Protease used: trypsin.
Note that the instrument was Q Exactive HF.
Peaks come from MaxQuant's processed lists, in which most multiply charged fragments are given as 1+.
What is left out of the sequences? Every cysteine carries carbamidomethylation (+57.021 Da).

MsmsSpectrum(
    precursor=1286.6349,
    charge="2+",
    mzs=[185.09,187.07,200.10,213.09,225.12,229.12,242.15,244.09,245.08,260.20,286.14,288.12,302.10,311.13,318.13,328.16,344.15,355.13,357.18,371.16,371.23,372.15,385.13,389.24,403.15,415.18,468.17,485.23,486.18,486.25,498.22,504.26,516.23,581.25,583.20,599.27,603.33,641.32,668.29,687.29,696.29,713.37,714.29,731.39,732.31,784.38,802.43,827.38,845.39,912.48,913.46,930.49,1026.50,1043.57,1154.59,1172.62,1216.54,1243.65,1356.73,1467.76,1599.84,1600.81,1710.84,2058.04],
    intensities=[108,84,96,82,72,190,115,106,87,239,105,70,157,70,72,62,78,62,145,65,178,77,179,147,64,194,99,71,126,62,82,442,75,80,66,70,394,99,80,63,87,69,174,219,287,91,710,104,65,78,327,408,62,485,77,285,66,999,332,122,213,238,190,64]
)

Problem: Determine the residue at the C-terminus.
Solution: K = lysine.

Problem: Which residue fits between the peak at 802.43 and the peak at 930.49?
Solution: Gap of 128.06 observed, consistent with residue mass 128.06 for glutamine (Q).

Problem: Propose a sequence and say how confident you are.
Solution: LDGETTDLQDQIAELQAQVDELK
P(correct): 99%

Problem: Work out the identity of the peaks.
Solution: 260.20 [y(2)] | 389.24 [y(3)] | 504.26 [y(4)] | 603.33 [y(5)] | 731.39 [y(6)] | 802.43 [y(7)] | 930.49 [y(8)] | 1043.57 [y(9)] | 1172.62 [y(10)] | 1243.65 [y(11)] | 1356.73 [y(12)] | 1599.84 [y(14)] | 229.12 [b(2)] | 286.14 [b(3)] | 415.18 [b(4)] | 516.23 [b(5)] | 732.31 [b(7)] | 845.39 [b(8)] | 1216.54 [b(11)] | 371.23 [y(3)-18] | 486.25 [y(4)-18] | 713.37 [y(6)-18] | 912.48 [y(8)-18] | 913.46 [y(8)-17] | 1154.59 [y(10)-18] | 1467.76 [y(13)-17] | 1710.84 [y(15)-17] | 498.22 [b(5)-18] | 599.27 [b(6)-18] | 714.29 [b(7)-18] | 827.38 [b(8)-18] | 187.07 [GE internal] | 200.10 [QA internal] | 242.15 [LQ internal] | 244.09 [QD internal] | 245.08 [DE internal] | 288.12 [GET internal] | 302.10 [DGE internal] | 318.13 [TTD internal] | 328.16 [QAQ internal] | 344.15 [VDE internal] | 357.18 [DLQ internal] | 372.15 [QDQ internal] | 403.15 [DGET internal] | 485.23 [LQDQ internal]

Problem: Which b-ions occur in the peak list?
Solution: b2, b3, b4, b5, b7, b8 and b11.

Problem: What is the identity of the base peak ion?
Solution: The signal at m/z 1243.65 is annotated y(11): the last 11 residues (AELQAQVDELK), charge 1+.

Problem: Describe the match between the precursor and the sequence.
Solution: By calculation the m/z is 1286.6349, which means an error of 0.0 ppm.

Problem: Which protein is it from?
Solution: Myosin-10 (Myh10, Q61879), residues 1060 to 1082.